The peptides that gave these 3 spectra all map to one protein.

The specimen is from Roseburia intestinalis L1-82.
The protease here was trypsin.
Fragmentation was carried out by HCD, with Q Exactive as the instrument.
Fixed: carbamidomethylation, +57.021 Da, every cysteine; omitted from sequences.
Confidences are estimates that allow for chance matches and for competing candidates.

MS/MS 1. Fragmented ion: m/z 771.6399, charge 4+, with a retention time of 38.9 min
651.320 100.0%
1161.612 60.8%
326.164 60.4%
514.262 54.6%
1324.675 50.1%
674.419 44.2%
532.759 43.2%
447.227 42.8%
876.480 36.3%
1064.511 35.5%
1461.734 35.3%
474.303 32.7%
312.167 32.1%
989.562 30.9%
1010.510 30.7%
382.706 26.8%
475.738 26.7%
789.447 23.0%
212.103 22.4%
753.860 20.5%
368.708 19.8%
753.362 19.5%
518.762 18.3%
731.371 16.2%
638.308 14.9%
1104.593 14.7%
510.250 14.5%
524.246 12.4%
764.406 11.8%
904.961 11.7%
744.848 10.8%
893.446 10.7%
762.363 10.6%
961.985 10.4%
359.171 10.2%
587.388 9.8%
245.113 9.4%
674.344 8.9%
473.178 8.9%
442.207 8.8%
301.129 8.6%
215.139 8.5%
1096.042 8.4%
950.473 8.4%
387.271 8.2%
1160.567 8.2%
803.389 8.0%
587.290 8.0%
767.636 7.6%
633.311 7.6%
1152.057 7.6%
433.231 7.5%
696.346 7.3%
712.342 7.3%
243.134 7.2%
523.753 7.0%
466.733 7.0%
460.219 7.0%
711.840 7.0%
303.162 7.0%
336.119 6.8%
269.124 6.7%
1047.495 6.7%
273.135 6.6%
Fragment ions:
m/z 387.27: y3
m/z 474.30: y4
m/z 587.39: y5
m/z 674.42: y6
m/z 789.45: y7
m/z 876.48: y8
m/z 989.56: y9
m/z 1104.59: y10
m/z 1161.61: y11
m/z 1324.68: y12
m/z 1461.73: y13
m/z 731.37: y13^2+
m/z 904.96: y16^2+
m/z 961.99: y17^2+
m/z 1010.51: y18^2+
m/z 1096.04: y20^2+
m/z 1160.57: y21^2+
m/z 514.26: b4
m/z 651.32: b5
m/z 326.16: b5^2+
m/z 764.41: b6
m/z 382.71: b6^2+
m/z 893.45: b7
m/z 447.23: b7^2+
m/z 950.47: b8
m/z 475.74: b8^2+
m/z 1064.51: b9
m/z 532.76: b9^2+
m/z 638.31: b11^2+
m/z 711.84: b12^2+
m/z 762.36: b13^2+
m/z 587.29: b15^3+
m/z 1152.06: y21-NH3^2+
m/z 269.12: b2-NH3
m/z 633.31: b5-H2O
m/z 466.73: b8-H2O^2+
m/z 1047.50: b9-NH3
m/z 523.75: b9-H2O^2+
m/z 524.25: b9-NH3^2+
m/z 753.36: b13-H2O^2+
m/z 803.39: b14-NH3^2+
m/z 212.10: int(NP)
m/z 215.14: int(LE-CO)
m/z 243.13: int(LE)
m/z 273.14: int(HY-CO)
m/z 301.13: int(HY)
m/z 336.12: int(YGD)
m/z 359.17: int(PNF)
m/z 460.22: int(PNFT)
m/z 473.18: int(HYGD)
m/z 696.35: int(PNFTVH)
m/z 712.34: b12^2+ 13C
m/z 753.86: b13-H2O^2+ 13C
Assignment: ERIDHLEGNPNFTVHYGDLSDSLSLVR
Reliability: 99%
Other contenders: none

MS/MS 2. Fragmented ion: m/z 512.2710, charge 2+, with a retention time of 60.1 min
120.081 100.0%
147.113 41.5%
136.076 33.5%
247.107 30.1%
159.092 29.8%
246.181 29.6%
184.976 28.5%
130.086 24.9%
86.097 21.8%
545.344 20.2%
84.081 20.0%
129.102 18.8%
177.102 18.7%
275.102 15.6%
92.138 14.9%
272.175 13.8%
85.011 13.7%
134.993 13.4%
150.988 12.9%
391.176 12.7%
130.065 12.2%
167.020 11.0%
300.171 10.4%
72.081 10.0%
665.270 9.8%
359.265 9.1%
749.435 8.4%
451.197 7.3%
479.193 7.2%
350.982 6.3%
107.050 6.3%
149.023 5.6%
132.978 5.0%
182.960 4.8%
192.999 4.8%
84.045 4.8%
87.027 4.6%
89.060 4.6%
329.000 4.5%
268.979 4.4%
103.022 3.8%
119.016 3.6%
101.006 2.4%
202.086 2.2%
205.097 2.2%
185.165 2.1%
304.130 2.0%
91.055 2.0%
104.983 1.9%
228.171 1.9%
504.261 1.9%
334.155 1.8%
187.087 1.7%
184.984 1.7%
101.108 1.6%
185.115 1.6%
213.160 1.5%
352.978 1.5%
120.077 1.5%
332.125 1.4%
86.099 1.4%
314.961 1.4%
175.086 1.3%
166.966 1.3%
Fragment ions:
m/z 147.11: y1
m/z 246.18: y2
m/z 359.27: y3
m/z 545.34: y4
m/z 749.44: y6
m/z 275.10: b2
m/z 332.13: b3
m/z 479.19: b4
m/z 665.27: b5
m/z 129.10: y1-H2O
m/z 130.09: y1-NH3
m/z 228.17: y2-H2O
m/z 84.05: a1
m/z 247.11: a2
m/z 304.13: a3
m/z 451.20: a4
m/z 177.10: int(GF-CO)
m/z 185.17: int(IV-CO)
m/z 205.10: int(GF)
m/z 213.16: int(IV)
m/z 272.18: int(WI-CO)
m/z 300.17: int(WI)
m/z 334.16: int(FW)
m/z 391.18: int(GFW)
m/z 504.26: int(GFWI)
m/z 72.08: Imm-V
m/z 84.08: Imm-K-NH3
m/z 86.10: Imm-L/I
m/z 101.11: Imm-K
m/z 120.08: Imm-F
m/z 136.08: Imm-Y
m/z 159.09: Imm-W
Assignment: (pyro)-QYGFWIVK
Reliability: 99%
Other contenders: none

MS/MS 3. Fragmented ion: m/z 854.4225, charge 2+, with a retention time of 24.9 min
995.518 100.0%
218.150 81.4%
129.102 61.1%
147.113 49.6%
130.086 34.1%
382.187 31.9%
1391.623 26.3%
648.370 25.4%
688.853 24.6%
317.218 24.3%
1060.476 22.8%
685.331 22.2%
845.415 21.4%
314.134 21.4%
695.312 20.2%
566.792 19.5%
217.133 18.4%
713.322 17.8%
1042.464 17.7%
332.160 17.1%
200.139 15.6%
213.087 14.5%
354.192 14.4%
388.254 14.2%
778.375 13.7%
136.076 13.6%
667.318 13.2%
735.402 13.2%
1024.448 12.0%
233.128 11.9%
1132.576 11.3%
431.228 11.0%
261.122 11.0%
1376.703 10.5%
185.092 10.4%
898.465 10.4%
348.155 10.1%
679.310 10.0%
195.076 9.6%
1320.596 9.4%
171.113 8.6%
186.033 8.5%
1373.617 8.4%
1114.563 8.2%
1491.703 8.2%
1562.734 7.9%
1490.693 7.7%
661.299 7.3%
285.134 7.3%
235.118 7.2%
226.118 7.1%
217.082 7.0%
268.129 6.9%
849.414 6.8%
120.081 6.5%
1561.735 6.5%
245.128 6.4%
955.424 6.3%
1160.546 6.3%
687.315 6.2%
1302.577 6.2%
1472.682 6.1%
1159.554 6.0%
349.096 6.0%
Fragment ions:
m/z 147.11: y1
m/z 218.15: y2
m/z 317.22: y3
m/z 388.25: y4
m/z 648.37: y6
m/z 735.40: y7
m/z 898.47: y8
m/z 995.52: y9
m/z 1132.58: y10
m/z 566.79: y10^2+
m/z 1376.70: y12
m/z 688.85: y12^2+
m/z 713.32: b6
m/z 1060.48: b9
m/z 1320.60: b11
m/z 1391.62: b12
m/z 1490.69: b13
m/z 1561.74: b14
m/z 129.10: y1-H2O
m/z 130.09: y1-NH3
m/z 200.14: y2-H2O
m/z 1114.56: y10-H2O
m/z 213.09: b2-H2O
m/z 314.13: b3-H2O
m/z 695.31: b6-H2O
m/z 955.42: b8-H2O
m/z 1042.46: b9-H2O
m/z 1302.58: b11-H2O
m/z 1373.62: b12-H2O
m/z 687.32: b12-H2O^2+
m/z 1472.68: b13-H2O
m/z 685.33: a6
m/z 845.42: precursor-H2O^2+
m/z 171.11: int(AV)
m/z 185.09: int(SP)
m/z 217.13: int(PF-CO)
m/z 233.13: int(PY-CO)
m/z 235.12: int(HP)
m/z 245.13: int(PF)
m/z 261.12: int(PY)
m/z 285.13: int(FH)
m/z 332.16: int(PYA)
m/z 348.16: int(PYS)
m/z 382.19: int(PFH)
m/z 431.23: int(PYAV)
m/z 679.31: int(PYSPYA)
m/z 120.08: Imm-F
m/z 136.08: Imm-Y
m/z 1491.70: b13 13C
m/z 1562.73: b14 13C
Assignment: ETTPFHPYSPYAVAK
Reliability: 99%
Other contenders: none

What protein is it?
GDP-mannose 4,6-dehydratase (gmd, C7G787).

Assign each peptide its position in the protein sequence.
ERIDHLEGNPNFTVHYGDLSDSLSLVR (42-68), ETTPFHPYSPYAVAK (142-156), QYGFWIVK (157-164).

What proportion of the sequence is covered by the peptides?
Residue count: 50 covered of 344 total (15%).